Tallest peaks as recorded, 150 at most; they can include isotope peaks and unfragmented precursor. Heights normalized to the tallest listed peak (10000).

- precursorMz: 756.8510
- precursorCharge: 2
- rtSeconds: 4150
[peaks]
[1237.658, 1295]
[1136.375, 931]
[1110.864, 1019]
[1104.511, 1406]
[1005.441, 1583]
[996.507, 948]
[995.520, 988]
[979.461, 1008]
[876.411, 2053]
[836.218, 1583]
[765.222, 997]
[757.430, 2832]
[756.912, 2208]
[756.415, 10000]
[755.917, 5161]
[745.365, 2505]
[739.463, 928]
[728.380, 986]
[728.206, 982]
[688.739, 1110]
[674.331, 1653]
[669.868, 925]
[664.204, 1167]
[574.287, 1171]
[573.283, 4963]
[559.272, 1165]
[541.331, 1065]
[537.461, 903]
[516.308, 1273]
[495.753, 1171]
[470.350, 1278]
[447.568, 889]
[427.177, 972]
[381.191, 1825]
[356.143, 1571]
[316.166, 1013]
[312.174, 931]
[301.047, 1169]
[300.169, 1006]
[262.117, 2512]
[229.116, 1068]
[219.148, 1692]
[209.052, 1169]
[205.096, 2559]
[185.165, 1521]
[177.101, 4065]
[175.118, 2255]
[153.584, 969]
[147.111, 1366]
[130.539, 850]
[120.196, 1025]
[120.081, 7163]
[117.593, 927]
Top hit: GFGFVEMATPEEAK
Reliability: almost certain
Alternative assignments: none in contention
Calculated monoisotopic mass: 1511.6966 Da; Bonds covered: 9 of 13; Observed mass: 1511.687 Da; Residues the ladder does not order: G1-F2, P10-A13
Interpreted peaks:
120.081 imm. F
147.111 y1
177.101 a2
205.096 b2
229.116 internal VE
262.117 b3
356.143 internal PEE
427.177 internal PEEA
573.283 y5
574.287 y5 isotope
674.331 y6
745.365 y7
876.411 y8
1005.441 y9
1104.511 y10

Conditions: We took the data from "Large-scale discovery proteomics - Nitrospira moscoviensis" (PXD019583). Sample: Nitrospira moscoviensis. The sample: run type: fraction series; strain: M-1; genome: NZ_CP011801.1; material: cells; medium: NOB mineral salts medium with nitrite; setting: membrane bioreactor, steady state; extract: soluble protein fraction, high pH reversed-phase fractionated; fraction: high pH fraction 5. The protein sample was treated with trypsin for digestion. Tandem mass spectra were obtained on Q Exactive.